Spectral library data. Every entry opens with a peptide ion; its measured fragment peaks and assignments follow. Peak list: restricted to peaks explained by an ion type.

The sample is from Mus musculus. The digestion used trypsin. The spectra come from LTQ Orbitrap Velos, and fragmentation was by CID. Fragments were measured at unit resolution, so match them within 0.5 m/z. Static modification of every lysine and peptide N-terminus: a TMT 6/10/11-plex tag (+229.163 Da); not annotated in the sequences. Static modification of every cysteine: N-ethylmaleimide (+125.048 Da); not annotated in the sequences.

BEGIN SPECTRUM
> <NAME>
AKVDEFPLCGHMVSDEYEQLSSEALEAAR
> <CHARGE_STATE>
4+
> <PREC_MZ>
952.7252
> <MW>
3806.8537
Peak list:
(436.70) 7.6 "b4++"
(630.38) 10.8 "y6"
(738.68) 17.3 "b15+++"
(781.65) 25.2 "b16+++"
(846.40) 10.2 "y8"
(879.14) 47.6 "b18+++"
(921.79) 100.0 "b19+++"
(933.42) 33.8 "y9"
(934.41) 15.6 "y9 13C"
(959.53) 11.1 "b20+++"
(1046.45) 10.3 "y10"
(1084.18) 40.4 "b24+++"
(1317.91) 12.4 "b18++"
END SPECTRUM
Confidence in the match: confident

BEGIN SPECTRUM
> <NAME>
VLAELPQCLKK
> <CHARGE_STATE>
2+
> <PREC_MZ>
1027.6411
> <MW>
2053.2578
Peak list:
(329.36) 28.9 "b1"
(442.44) 33.9 "b2"
(513.33) 30.7 "b3"
(514.51) 14.2 "b3 13C"
(642.42) 91.4 "b4"
(643.44) 42.5 "b4 13C"
(650.66) 19.6 "y6++"
(755.47) 69.3 "b5"
(756.50) 33.2 "b5 13C"
(863.95) 29.8 "y10++"
(1299.74) 100.0 "y6"
(1613.03) 21.8 "y9"
END SPECTRUM
Confidence in the match: confident